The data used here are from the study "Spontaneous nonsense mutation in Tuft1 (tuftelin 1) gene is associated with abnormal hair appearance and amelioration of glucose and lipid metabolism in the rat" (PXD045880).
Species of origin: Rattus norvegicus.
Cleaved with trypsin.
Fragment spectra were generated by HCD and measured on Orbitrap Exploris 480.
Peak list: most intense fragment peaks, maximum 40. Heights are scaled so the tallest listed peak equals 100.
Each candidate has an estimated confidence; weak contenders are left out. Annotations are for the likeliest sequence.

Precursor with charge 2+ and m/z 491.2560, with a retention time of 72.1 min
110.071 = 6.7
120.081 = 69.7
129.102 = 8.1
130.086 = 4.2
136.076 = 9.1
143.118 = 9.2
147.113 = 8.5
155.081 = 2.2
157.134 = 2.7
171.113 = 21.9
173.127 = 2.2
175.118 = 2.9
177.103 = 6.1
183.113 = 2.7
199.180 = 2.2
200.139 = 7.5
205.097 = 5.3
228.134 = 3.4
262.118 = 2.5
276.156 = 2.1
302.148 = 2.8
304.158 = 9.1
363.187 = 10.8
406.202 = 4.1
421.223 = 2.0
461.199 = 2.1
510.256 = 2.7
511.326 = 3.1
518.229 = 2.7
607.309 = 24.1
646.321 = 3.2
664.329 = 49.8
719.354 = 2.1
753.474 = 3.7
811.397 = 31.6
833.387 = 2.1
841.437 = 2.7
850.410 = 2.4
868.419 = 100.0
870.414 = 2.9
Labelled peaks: immonium F (120.081); y1-H2O (129.102); y1-NH3 (130.086); a2 (143.118); y1 (147.113); int GP (155.081); b2 (171.113); int GF-CO (177.103); int GF (205.097); int GFG (262.118); y2 (276.156); int FGP (302.148); y5++ (304.158); y3 (363.187); y7++ (406.202); int PFSE (461.199); y4 (510.256); y5 (607.309); y6-H2O (646.321); y6 (664.329); y7 (811.397); y8-H2O (850.410); y8 (868.419)
Putative IDs:
1) IGFGPFSEK, 0.99
PTMs: none | Calculated monoisotopic mass: 980.4967 Da | Error: +0.7 ppm | Bonds covered: 8 of 8 | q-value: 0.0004 | Source protein: Fibronectin type III domain containing 3a (Fndc3a, A0A8I6AXU9) | Measured neutral mass: 980.497 Da | Stretches of unproven order: none